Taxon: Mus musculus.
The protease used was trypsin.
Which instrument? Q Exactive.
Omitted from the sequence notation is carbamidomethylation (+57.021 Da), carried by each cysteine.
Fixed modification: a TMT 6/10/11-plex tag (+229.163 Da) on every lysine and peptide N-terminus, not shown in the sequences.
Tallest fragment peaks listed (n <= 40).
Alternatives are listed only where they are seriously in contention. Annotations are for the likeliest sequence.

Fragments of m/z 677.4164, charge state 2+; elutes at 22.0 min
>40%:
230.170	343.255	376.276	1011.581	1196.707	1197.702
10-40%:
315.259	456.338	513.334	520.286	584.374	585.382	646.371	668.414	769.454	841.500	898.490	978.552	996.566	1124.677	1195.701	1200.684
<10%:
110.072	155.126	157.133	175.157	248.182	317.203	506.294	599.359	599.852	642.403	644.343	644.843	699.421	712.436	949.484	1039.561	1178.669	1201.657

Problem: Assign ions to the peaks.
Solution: 110.072: immonium H | 230.170: whole tag | 315.259: a1 | 343.255: b1 | 376.276: y1 | 456.338: b2 | 506.294: y8++ | 513.334: y2 | 584.374: y3 | 585.382: b3 | 642.403: b4 | 668.414: precursor-H2O++ | 699.421: b5 | 712.436: y5 | 769.454: y6 | 841.500: b7 | 898.490: y7 | 978.552: b8 | 1011.581: y8

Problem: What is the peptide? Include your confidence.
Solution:
  IIEGGAAHK: 99%

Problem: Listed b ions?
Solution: b1, b2, b3, b4, b5, b7 and b8.

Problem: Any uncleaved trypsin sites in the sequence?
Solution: Count: 0.

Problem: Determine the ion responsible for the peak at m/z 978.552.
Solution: m/z 978.552 represents b8, namely the first 8 residues (IIEGGAAH), charge 1+.